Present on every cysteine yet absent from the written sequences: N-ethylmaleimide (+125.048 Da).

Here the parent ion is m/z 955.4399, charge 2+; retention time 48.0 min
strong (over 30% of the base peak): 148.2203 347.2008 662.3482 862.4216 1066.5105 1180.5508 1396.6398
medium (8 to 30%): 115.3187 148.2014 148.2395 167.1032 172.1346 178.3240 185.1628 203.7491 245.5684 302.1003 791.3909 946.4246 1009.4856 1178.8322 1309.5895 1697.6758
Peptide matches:
1) VLDGESENGFAESEVATR [confident, 99%]
Mods: none | Elemental formula: C79H124N22O33 | Calculated monoisotopic mass: 1908.8701 Da | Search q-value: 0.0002 | Precursor neutral mass: 1908.865 Da | Order taken from the database: V1-E5, S13-V15, A16-R18
Annotated peaks: {"a2+": 185.16, "y3+": 347.20, "y6+": 662.35, "y7+": 791.39, "y8+": 862.42, "p-H2O++": 946.42, "y9+": 1009.49, "y10+": 1066.51, "y11+": 1180.55, "y12+": 1309.59, "y13+": 1396.64}

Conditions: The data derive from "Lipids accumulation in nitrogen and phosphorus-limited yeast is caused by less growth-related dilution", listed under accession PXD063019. The study covers Yarrowia lipolytica and Rhodotorula toruloides. Conditions of this sample: strain: IFO0880; material: cells; method: label-free data-dependent acquisition, Orbitrap Fusion Lumos. Proteins were digested with trypsin. Which fragmentation method? HCD.